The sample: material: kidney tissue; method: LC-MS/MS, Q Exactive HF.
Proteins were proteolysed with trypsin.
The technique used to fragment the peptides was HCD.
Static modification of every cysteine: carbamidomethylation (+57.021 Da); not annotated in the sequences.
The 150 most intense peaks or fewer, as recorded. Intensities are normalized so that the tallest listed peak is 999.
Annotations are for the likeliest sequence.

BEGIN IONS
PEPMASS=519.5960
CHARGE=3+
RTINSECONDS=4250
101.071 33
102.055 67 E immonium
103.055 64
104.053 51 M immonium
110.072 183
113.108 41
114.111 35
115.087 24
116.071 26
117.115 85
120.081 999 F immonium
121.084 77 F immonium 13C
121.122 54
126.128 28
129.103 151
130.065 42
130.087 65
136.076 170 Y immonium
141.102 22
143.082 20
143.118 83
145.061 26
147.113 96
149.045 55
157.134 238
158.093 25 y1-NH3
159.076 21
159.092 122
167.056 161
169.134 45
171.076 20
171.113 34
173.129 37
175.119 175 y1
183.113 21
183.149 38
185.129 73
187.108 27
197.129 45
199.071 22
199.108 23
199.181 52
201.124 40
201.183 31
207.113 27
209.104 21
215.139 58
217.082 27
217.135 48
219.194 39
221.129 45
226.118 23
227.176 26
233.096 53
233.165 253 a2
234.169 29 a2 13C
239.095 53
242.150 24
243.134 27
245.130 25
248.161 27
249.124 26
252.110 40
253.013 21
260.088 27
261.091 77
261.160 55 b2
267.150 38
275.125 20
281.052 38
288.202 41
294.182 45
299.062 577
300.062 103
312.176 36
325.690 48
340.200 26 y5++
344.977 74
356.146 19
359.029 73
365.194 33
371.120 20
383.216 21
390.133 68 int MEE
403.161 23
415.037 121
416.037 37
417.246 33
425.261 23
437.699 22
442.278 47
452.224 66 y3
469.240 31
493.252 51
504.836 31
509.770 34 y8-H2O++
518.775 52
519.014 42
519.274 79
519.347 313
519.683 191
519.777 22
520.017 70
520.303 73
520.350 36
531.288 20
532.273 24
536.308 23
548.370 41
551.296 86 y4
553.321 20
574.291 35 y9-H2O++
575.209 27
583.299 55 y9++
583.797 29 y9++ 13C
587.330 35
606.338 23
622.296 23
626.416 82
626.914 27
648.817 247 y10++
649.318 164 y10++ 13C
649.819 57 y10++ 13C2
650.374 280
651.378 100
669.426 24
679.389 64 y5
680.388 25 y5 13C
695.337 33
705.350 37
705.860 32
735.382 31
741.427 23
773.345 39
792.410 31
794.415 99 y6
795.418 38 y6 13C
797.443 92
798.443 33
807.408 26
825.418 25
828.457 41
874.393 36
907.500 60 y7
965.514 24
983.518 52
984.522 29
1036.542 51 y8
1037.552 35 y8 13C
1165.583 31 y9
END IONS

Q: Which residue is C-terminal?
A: Arginine, symbol R.

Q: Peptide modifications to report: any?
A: No modifications to list.

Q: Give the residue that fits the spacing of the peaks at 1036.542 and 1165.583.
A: The observed gap, 129.041, agrees with the residue mass of glutamate (E), 129.043.

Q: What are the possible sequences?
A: FIMEELDKVYNR (very strong)

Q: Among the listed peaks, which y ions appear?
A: y1, y3, y4, y5, y6, y7, y8, y9 and y10.